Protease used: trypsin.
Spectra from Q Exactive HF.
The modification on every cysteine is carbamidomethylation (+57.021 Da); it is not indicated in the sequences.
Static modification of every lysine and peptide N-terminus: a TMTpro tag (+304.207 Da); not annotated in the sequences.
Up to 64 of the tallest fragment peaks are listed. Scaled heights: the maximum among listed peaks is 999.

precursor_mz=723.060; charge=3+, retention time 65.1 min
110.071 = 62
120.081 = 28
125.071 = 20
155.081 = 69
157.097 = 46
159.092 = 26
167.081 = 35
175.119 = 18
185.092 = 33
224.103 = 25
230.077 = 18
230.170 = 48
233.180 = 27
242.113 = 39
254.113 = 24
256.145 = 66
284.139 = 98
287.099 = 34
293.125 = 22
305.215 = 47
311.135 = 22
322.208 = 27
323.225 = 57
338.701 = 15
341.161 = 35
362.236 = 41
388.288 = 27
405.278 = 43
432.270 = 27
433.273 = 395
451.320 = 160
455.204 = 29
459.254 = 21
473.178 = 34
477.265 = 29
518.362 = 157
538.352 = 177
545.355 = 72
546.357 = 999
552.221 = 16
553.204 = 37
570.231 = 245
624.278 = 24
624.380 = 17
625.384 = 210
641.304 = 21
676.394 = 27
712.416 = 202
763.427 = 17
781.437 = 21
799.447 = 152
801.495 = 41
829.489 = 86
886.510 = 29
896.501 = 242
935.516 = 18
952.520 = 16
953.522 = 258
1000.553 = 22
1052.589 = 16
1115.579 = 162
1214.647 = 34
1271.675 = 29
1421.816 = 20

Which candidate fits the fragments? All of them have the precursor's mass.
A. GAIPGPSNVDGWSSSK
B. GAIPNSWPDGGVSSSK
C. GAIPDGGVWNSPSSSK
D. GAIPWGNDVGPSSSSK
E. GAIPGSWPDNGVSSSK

The answer is GAIPWGNDVGPSSSSK, option D. Series b and y, matched ions: 7 for A, 7 for B, 9 for C, 18 for D and 7 for E.

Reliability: near certain
Ions assigned: 546.36 = b3, 433.27 = b2, 953.52 = y7, 570.23 = int PWGND, 896.50 = y6, 625.38 = y3, 712.42 = y4, 538.35 = y2, 1115.58 = b8, 451.32 = y1, 518.36 = a3, 799.45 = y5, 284.14 = int PW, 829.49 = b5, 155.08 = int GP, 256.15 = int PW-CO, 305.22 = intact tag, 157.10 = int VG, 405.28 = a2, 362.24 = b1, 801.50 = a5, 242.11 = int GPS, 167.08 = int PS-H2O, 341.16 = int PWG, 1214.65 = b9, 473.18 = int WGND, 287.10 = int GND, 185.09 = int PS, 886.51 = b6, 477.27 = y7++, 455.20 = int PWGN, 1271.68 = b10, 159.09 = imm W, 224.10 = int GPS-H2O, 1000.55 = b7, 781.44 = y5-H2O, 230.08 = int ND, 935.52 = y7-H2O, 1052.59 = y8